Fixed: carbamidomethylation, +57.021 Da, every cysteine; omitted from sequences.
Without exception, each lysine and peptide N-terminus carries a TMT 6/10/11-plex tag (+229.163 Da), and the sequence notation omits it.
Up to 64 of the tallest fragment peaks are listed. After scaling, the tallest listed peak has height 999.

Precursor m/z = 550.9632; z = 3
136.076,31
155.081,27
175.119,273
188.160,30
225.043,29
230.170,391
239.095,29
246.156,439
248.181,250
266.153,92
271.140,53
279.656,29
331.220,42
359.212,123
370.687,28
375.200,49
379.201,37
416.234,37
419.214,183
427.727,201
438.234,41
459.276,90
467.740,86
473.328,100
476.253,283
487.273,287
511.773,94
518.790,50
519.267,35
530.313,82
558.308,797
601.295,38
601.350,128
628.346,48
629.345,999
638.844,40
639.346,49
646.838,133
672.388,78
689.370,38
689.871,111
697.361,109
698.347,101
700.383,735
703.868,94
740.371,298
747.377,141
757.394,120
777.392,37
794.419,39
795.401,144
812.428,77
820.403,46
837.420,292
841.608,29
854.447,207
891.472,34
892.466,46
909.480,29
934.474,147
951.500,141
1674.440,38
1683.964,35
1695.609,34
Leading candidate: EGAAAAPPPEREAR
Certainty: confident
Molecular formula: C67[13C]4H116N21[15N]O23
Monoisotopic mass: 1649.8688 Da
Precursor mass error: -0.6 ppm
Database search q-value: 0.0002
Source protein: Endoplasmic reticulum metallopeptidase 1 (ERMP1, Q7Z2K6)
Residues: 21-34
Measured neutral mass: 1649.868 Da
Residues the ladder does not order: P9-E10
Ions assigned:
* 175.119 = y1
* 230.170 = cleaved tag
* 246.156 = y2
* 266.153 = y4(2+)
* 271.140 = int(GAAA)
* 331.220 = a1
* 359.212 = b1
* 370.687 = y6-NH3(2+)
* 375.200 = y3
* 379.201 = y6(2+)
* 416.234 = b2
* 419.214 = y7-NH3(2+)
* 427.727 = y7(2+)
* 459.276 = a3
* 467.740 = y8-NH3(2+)
* 476.253 = y8(2+)
* 487.273 = b3
* 511.773 = y9(2+)
* 530.313 = a4
* 558.308 = b4
* 601.350 = a5
* 629.345 = b5
* 638.844 = b11(2+)
* 639.346 = b11(2+) M+1
* 646.838 = y13(2+)
* 672.388 = a6
* 700.383 = b6
* 740.371 = y6-NH3
* 757.394 = y6
* 837.420 = y7-NH3
* 854.447 = y7
* 934.474 = y8-NH3
* 951.500 = y8

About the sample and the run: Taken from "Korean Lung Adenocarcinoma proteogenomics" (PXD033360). Sample origin: Homo sapiens. Conditions of this sample: material: lung tissue; clinical group: never-smoker lung adenocarcinoma without EGFR or ALK alteration; extract: tryptic peptides, high-pH reversed-phase fraction, global proteome; fraction: 1. Proteins were proteolysed with trypsin. Instrument used: Q Exactive. Fragmentation used: HCD.